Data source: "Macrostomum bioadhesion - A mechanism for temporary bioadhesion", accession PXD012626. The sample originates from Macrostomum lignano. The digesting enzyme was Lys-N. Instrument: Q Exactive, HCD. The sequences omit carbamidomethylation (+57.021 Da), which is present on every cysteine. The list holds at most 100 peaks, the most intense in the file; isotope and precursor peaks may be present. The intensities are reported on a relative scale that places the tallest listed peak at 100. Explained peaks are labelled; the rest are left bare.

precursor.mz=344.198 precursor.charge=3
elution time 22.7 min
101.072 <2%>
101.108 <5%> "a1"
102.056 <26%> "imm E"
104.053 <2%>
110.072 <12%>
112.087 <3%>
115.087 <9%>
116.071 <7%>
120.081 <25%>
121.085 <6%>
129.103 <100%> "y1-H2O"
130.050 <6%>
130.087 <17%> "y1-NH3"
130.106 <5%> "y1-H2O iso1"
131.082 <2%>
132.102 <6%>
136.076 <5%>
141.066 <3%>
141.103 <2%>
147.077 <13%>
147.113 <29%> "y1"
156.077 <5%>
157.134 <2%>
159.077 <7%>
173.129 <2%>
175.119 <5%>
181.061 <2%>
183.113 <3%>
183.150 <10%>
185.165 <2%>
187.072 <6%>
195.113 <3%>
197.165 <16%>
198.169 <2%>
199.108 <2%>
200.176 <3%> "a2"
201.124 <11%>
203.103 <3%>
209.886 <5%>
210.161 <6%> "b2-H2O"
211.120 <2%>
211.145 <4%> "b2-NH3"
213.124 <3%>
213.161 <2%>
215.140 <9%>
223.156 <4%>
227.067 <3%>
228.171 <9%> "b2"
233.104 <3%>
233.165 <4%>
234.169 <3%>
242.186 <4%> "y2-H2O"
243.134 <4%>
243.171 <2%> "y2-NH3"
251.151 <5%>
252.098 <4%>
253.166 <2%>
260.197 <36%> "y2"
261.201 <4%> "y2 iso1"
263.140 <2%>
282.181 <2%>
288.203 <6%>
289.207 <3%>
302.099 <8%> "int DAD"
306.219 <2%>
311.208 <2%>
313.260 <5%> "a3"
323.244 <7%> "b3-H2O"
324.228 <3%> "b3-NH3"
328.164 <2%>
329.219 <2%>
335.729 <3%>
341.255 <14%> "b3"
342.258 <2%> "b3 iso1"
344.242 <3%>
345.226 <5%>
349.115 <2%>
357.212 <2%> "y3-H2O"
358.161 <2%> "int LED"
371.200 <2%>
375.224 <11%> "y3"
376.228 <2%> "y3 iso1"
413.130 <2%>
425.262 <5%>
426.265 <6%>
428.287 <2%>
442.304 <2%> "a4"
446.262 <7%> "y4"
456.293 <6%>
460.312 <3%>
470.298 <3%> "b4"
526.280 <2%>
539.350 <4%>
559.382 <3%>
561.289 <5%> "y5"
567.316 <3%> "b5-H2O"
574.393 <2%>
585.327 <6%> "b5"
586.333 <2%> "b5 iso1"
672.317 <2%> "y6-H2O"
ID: KVLEDADLK
Match confidence: firm, 99%
Formula: C45H79N11O16; Monoisotopic mass: 1029.5706 Da; Matched intensity: 53%; Measured neutral mass: 1029.572 Da; Order taken from the database: K1-V2